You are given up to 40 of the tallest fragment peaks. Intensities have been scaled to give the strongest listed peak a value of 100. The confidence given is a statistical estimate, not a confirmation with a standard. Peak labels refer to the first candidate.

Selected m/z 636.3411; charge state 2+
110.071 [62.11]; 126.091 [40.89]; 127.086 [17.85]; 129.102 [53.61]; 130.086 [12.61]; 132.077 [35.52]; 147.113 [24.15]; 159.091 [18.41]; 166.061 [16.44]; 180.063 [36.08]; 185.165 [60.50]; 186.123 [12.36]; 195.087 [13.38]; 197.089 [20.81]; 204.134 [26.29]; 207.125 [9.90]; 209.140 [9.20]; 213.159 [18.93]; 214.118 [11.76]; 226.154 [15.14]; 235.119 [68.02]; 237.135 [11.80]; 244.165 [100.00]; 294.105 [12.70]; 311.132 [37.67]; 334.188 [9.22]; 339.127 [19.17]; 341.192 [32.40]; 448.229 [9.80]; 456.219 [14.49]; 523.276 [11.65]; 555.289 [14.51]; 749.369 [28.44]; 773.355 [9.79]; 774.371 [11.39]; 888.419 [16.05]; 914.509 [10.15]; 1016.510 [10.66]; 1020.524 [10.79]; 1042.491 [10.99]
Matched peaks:
- 147.113: y1
- 244.165: y2
- 774.371: y6
- 888.419: y7
- 213.159: b2
- 129.102: y1-18
- 130.086: y1-17
- 226.154: y2-18
- 1042.491: y8-17
- 185.165: a2
- 159.091: W immonium
Peptide: LVK[+43.0058]NTQWDPK
Estimated confidence: probable, 90%
Mods: carbamylation on K3; Calculated monoisotopic mass: 1270.6670 Da; Error: +0.5 ppm; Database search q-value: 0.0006; Protein's organism: Streptomyces coelicolor; Neutral mass: 1270.668 Da

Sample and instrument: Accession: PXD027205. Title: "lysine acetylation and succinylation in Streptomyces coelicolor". The sample analysed here came from Streptomyces coelicolor. Sample conditions: strain: M145; material: mycelium cells; medium: TSB with 50 mM glucose; time: log phase, 2 days. The protease here was trypsin. Precursors were fragmented using HCD; instrument: Q Exactive HF-X.